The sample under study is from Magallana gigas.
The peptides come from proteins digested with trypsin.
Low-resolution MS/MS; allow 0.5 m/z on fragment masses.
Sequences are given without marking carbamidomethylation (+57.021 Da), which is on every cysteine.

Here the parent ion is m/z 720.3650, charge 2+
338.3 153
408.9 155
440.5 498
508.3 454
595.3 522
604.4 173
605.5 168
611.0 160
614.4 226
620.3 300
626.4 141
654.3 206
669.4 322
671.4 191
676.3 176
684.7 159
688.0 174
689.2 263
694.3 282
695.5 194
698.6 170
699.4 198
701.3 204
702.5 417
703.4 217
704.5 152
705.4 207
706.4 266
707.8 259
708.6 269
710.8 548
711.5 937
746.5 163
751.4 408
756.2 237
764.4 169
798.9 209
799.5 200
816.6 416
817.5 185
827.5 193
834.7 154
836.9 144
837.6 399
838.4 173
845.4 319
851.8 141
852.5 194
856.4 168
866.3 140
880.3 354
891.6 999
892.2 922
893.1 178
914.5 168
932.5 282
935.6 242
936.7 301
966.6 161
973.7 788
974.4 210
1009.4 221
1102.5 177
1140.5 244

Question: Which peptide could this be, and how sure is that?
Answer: SIVMEEGVSGLYR - secure, 99%

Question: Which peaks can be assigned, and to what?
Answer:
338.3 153 y2
408.9 155 ?
440.5 498 ?
508.3 454 y4
595.3 522 y5
604.4 173 ?
605.5 168 ?
611.0 160 ?
614.4 226 ?
620.3 300 y11++
626.4 141 ?
654.3 206 ?
669.4 322 ?
671.4 191 ?
676.3 176 ?
684.7 159 ?
688.0 174 ?
689.2 263 b6
694.3 282 y6
695.5 194 ?
698.6 170 ?
699.4 198 ?
701.3 204 ?
702.5 417 ?
703.4 217 ?
704.5 152 ?
705.4 207 ?
706.4 266 ?
707.8 259 ?
708.6 269 ?
710.8 548 ?
711.5 937 parent-H2O++
746.5 163 ?
751.4 408 y7
756.2 237 ?
764.4 169 ?
798.9 209 ?
799.5 200 ?
816.6 416 ?
817.5 185 ?
827.5 193 ?
834.7 154 ?
836.9 144 ?
837.6 399 ?
838.4 173 ?
845.4 319 b8
851.8 141 ?
852.5 194 ?
856.4 168 ?
866.3 140 ?
880.3 354 y8
891.6 999 ?
892.2 922 ?
893.1 178 ?
914.5 168 b9-H2O
932.5 282 b9
935.6 242 ?
936.7 301 ?
966.6 161 ?
973.7 788 ?
974.4 210 ?
1009.4 221 y9
1102.5 177 b11
1140.5 244 y10